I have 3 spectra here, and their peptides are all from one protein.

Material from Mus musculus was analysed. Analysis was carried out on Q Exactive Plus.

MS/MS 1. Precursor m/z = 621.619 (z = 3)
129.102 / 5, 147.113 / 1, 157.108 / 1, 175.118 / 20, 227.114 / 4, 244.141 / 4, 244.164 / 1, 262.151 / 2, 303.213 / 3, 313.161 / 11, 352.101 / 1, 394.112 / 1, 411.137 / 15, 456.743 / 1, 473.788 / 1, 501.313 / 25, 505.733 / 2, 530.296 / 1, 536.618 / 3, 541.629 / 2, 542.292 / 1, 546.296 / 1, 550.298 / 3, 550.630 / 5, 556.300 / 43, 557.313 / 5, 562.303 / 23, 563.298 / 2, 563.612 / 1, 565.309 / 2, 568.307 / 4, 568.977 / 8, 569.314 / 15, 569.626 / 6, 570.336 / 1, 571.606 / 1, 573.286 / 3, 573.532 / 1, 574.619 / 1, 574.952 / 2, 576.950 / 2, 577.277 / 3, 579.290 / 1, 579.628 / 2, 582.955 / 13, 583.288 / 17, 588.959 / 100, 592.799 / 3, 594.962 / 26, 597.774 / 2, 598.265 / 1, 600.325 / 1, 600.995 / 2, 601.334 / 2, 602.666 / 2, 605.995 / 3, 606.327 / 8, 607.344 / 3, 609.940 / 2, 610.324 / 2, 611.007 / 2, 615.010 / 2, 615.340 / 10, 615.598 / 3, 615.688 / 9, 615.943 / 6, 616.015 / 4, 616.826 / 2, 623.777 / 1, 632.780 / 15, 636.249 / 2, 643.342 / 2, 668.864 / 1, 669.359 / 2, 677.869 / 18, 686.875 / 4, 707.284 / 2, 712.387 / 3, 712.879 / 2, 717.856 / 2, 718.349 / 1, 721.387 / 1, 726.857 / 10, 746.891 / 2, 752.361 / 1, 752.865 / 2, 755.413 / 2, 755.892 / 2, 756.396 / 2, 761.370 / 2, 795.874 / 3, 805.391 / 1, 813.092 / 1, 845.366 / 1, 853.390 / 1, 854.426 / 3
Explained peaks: 588.959: precursor-H3PO4(3+), 501.313: y4, 175.118: y1, 677.869: y12-H3PO4(2+), 632.780: b11-H3PO4(2+), 411.137: b3, 313.161: b3-H3PO4, 726.857: y12(2+), 615.943: precursor-NH3(3+), 227.114: b2-NH3, 244.141: b2, 303.213: y2, 795.874: b14-H3PO4(2+), 761.370: y13-H3PO4(2+), 636.249: b5, 565.309: y10-H3PO4(2+), 707.284: b6, 505.733: b8(2+), 717.856: y12-H2O(2+), 755.413: y7-H3PO4, 394.112: b3-NH3, 456.743: b8-H3PO4(2+), 157.108: y1-H2O, 853.390: y7, 600.325: PQAFR internal, 598.265: b10(2+), 718.349: y12-NH3(2+), 570.336: y5-H3PO4
Putative peptide: SRS[+79.9663]PQAFRGQS[+79.9663]PTKR (very strong)

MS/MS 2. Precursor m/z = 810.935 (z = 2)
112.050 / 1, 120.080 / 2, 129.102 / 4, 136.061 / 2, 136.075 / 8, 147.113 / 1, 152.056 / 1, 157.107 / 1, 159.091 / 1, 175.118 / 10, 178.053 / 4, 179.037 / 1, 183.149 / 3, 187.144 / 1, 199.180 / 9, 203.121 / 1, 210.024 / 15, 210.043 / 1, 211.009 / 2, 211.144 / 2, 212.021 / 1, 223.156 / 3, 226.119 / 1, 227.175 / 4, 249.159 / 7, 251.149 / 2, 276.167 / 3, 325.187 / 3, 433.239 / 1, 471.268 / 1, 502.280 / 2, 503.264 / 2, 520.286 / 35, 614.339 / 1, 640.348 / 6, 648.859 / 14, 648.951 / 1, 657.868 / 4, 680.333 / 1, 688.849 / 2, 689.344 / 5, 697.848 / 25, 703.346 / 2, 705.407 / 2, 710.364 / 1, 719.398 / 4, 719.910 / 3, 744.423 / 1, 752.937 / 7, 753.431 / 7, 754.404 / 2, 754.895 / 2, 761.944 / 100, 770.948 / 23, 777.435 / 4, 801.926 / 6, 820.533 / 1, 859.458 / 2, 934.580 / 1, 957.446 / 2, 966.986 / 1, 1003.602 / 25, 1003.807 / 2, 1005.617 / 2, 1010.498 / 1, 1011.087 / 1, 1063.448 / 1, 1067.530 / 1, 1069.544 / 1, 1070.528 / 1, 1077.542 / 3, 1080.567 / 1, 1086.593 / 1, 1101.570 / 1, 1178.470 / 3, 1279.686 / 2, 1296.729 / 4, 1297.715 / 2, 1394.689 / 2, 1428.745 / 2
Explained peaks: 761.944: precursor-H3PO4(2+), 520.286: y4, 1003.602: b9-H3PO4, 697.848: y11(2+), 648.859: y11-H3PO4(2+), 175.118: y1, 199.180: a2, 801.926: precursor-H2O(2+), 689.344: y11-NH3(2+), 227.175: b2, 1296.729: y11-H3PO4, 325.187: PLN internal, 183.149: LP-CO internal, 276.167: y2, 754.404: y12(2+), 703.346: y6-H3PO4, 705.407: y12-H3PO4(2+), 211.144: LP internal, 502.280: y4-H2O, 1297.715: y11-H3PO4 isotope, 120.080: imm(F), 688.849: y11-H2O(2+), 1428.745: b12-H2O, 859.458: y7-H3PO4, 1394.689: y11, 503.264: y4-NH3, 957.446: y7, 754.895: y12(2+) isotope, 1086.593: y9-H3PO4, 1070.528: y8, 1101.570: b9, 820.533: b7, 934.580: b8, 157.107: y1-H2O
Putative peptide: LLPLNIRNS[+79.9663]PFTR (very strong)

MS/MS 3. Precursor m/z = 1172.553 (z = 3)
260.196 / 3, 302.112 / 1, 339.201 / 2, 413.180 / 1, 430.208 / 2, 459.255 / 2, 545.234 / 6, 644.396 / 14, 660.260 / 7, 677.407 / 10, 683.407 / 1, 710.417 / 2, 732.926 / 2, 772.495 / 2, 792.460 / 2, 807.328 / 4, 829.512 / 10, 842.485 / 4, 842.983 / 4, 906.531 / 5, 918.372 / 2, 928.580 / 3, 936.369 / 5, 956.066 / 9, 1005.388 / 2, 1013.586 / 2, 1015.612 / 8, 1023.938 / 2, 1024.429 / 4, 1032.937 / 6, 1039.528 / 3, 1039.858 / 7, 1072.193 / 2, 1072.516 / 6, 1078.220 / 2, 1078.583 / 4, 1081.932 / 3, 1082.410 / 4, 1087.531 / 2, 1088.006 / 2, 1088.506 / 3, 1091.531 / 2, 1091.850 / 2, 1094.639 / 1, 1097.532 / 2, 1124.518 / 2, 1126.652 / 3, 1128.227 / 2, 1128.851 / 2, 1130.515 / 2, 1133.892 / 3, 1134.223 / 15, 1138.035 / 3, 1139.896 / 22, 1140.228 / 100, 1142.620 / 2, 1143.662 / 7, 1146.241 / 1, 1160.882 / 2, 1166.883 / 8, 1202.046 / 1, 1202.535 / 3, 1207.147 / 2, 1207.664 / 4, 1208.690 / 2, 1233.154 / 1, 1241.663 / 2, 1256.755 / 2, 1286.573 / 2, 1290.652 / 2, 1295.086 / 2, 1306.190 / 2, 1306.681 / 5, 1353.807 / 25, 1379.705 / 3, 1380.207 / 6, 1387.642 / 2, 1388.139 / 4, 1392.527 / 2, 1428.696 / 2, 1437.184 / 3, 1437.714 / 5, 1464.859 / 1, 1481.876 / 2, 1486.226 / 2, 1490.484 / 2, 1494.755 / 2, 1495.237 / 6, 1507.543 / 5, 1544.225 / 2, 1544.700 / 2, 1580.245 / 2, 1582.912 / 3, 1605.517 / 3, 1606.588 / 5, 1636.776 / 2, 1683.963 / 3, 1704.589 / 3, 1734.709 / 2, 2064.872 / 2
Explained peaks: 1353.807: y13, 1139.896: precursor-H3PO4(3+), 644.396: y6, 677.407: y13(2+), 829.512: y8, 956.066: y18(2+), 1166.883: precursor-NH3(3+), 1015.612: y10, 660.260: b5, 1143.662: y11, 1380.207: y25-H3PO4(2+) isotope, 1072.516: y28(3+) isotope, 1032.937: b17-H3PO4(2+), 545.234: b4, 906.531: y17(2+), 1507.543: b12-H3PO4, 936.369: b7, 842.983: y16(2+) isotope, 1207.664: y22(2+) isotope, 807.328: b6, 1388.139: b24-H3PO4(2+) isotope, 842.485: y16(2+), 1081.932: b17(2+), 1683.963: y16, 1379.705: y25-H3PO4(2+), 260.196: y2, 928.580: y9, 1605.517: b12, 1704.589: b13, 1582.912: y15, 1126.652: y11-NH3, 339.201: QPI internal, 732.926: y14-NH3(2+), 1142.620: y21(2+), 1013.586: y19(2+), 1072.193: y28(3+), 1005.388: b8-H3PO4, 1295.086: b22-H3PO4(2+), 1241.663: y23-H3PO4(2+), 459.255: KTTQ internal, 2064.872: b17-H3PO4, 1428.696: y25(2+), 1392.527: b11-H3PO4, 1290.652: y23(2+), 1481.876: y14, 1256.755: y12, 1387.642: b24-H3PO4(2+), 772.495: y7, 1734.709: b14-H3PO4, 430.208: b3, 1207.147: y22(2+), 1490.484: b11, 413.180: b3-NH3, 302.112: b2
Putative peptide: WDKDDFES[+79.9663]EEEDVKTTQPIQSVGKPSSIIK (very strong)

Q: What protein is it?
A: E3 ubiquitin-protein ligase RBBP6 (Rbbp6, P97868).